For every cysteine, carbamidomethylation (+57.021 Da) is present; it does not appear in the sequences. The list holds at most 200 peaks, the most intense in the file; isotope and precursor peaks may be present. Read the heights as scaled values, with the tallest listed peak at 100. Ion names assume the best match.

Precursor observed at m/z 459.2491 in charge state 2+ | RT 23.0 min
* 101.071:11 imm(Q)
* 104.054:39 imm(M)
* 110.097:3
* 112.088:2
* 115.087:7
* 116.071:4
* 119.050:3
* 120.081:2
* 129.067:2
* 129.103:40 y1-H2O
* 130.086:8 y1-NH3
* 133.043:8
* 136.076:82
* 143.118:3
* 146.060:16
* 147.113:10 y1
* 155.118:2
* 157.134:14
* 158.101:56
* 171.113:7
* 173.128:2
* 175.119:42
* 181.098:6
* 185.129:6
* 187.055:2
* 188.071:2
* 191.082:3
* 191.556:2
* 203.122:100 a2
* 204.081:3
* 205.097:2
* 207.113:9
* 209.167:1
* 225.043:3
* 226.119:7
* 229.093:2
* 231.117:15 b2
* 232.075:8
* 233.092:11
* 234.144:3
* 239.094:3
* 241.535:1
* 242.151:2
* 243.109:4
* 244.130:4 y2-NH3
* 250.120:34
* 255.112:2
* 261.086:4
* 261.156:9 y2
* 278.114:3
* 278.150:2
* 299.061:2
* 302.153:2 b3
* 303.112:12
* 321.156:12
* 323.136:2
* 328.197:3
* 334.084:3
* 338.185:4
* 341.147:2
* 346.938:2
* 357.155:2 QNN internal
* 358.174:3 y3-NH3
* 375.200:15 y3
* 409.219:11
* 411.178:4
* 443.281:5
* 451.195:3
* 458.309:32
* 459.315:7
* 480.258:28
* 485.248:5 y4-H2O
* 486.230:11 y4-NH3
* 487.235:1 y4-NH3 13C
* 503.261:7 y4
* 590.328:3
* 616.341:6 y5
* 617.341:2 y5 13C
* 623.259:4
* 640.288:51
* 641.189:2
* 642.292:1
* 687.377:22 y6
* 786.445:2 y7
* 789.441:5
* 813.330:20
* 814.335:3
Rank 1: MVALQNNK [0.99]
Molecular formula: C38H68N12O12S; Mass error: +3.9 ppm; Backbone bonds with an ion: 7 of 7; Measured neutral mass: 916.484 Da; Residues whose order the peaks leave open: none

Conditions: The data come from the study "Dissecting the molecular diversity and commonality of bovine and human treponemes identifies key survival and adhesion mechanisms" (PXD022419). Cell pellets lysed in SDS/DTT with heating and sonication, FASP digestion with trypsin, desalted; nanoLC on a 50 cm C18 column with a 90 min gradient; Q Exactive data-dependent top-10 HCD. Sample conditions: material: cell pellet. Peptides were generated by digestion with trypsin. Analysis was carried out on Q Exactive.